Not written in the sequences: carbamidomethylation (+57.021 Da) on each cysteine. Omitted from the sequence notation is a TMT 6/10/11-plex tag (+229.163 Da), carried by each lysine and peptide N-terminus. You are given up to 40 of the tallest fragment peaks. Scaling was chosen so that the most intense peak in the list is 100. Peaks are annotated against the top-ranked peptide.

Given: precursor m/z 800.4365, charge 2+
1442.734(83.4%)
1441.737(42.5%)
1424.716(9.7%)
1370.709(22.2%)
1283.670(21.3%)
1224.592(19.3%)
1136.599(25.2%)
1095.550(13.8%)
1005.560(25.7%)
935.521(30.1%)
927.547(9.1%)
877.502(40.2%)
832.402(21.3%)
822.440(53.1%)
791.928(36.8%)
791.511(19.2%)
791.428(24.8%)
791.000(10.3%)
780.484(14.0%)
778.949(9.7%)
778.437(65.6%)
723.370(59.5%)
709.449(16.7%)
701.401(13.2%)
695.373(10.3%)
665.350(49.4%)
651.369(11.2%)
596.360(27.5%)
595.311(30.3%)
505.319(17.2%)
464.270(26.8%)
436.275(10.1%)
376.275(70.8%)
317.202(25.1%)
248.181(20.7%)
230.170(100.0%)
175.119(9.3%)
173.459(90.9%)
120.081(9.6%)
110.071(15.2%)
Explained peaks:
  230.170 cleaved tag
  376.275 y1+
  778.437 y4+
  723.370 b4+
  822.440 b5+
  665.350 y3+
  877.502 y5+
  791.928 p-NH3++
  595.311 b3+
  935.521 b6+
  464.270 b2+
  1005.560 y6+
  1136.599 y7+
  317.202 b1+
  791.428 p-H2O++
  1283.670 y8+
  1224.592 b8+
  505.319 y2+
  1095.550 b7+
  695.373 a4+
  436.275 a2+
  120.081 immonium F
Possible sequences:
1) SFMQVLCEK (99%)
Modified residues: only the fixed ones
Chemical formula: C65[13C]8H120N14[15N]2O19S2
Monoisotopic mass: 1598.8566 Da
Precursor mass error: +1.1 ppm
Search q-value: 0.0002
Taxon: Homo sapiens
Observed mass: 1598.858 Da
Residues whose order the peaks leave open: none

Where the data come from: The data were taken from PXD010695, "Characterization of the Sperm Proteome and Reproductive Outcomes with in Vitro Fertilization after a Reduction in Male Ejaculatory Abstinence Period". This sample is of Homo sapiens origin. Sample details: material: sperm from semen; clinical group: normal. Proteins were subjected to digestion with trypsin. Fragmentation: HCD; instrument: Orbitrap Fusion.